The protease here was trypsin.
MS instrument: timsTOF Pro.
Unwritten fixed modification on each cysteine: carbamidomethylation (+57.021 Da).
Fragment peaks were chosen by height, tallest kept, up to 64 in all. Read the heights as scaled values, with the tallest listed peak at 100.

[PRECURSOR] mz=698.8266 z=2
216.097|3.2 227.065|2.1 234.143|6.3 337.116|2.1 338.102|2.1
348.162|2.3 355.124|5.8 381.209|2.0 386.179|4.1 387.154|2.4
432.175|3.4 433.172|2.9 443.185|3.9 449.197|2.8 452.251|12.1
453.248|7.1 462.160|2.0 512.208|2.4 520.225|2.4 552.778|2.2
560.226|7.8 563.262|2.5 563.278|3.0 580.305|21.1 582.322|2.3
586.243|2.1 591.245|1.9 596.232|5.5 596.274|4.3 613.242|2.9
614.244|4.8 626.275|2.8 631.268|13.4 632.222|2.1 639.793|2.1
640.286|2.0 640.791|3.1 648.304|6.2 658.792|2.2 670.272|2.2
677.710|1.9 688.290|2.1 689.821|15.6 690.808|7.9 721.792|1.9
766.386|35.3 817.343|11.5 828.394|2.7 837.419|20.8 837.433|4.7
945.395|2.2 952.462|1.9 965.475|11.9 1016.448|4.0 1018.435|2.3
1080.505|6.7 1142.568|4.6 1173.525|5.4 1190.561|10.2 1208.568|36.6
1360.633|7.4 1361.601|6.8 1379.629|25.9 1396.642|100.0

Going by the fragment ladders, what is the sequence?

Precursor (2+) at m/z 698.8266: neutral mass 1395.639 Da.

In the y series, reading runs from the C-terminus and begins at water plus a proton (19.018):
y2 234.143: +215.125 = tentatively K + S, order unknown
y3 381.209: +147.066 = F
y4 452.251: +71.042 = A
y5 580.305: +128.054 = Q
y6 766.386: +186.081 = W
y7 837.419: +71.033 = A
y8 965.475: +128.056 = Q
y9 1080.505: +115.030 = D
y10 1208.568: +128.063 = Q
Subtracting the last y ion from MH+: 188.08 = tentatively G + M, or S + T, order unknown

Stepping through the b ions from the N-terminus, beginning from a proton (1.007):
b 432.175: +431.168 = residues left unassigned
b 560.226: +128.051 = Q
b 631.268: +71.042 = A
b 817.343: +186.075 = W
b 945.395: +128.052 = Q
b 1016.448: +71.053 = A
Gap from the last b ion to MH+ - H2O: 362.19 = residues left unassigned

So far the sequence reads [gap 188.08]QDQAWQAF[gap 215.125], with masses in place of the unread parts.

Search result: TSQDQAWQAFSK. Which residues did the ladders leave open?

The gap of 188.08 is TS, calculated 188.080.
The gap of 215.125 is SK, calculated 215.127.
The peptide's calculated mass is 1395.642 Da.

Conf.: confident, 99%
Peaks accounted for: 234.14 is y2, 381.21 is y3, 452.25 is y4, 580.31 is y5, 766.39 is y6, 837.42 is y7, 965.48 is y8, 1080.51 is y9, 1208.57 is y10, 648.30 is y11++, 432.18 is b4, 560.23 is b5, 631.27 is b6, 817.34 is b7, 945.40 is b8, 1016.45 is b9, 563.28 is y5-NH3, 1190.56 is y10-H2O, 596.27 is y10-NH3++, 639.79 is y11-NH3++, 614.24 is b6-NH3, 689.82 is precursor-H2O++, 1396.64 is precursor, 216.10 is int. SQ, 386.18 is int. QAW, 443.19 is int. QDQA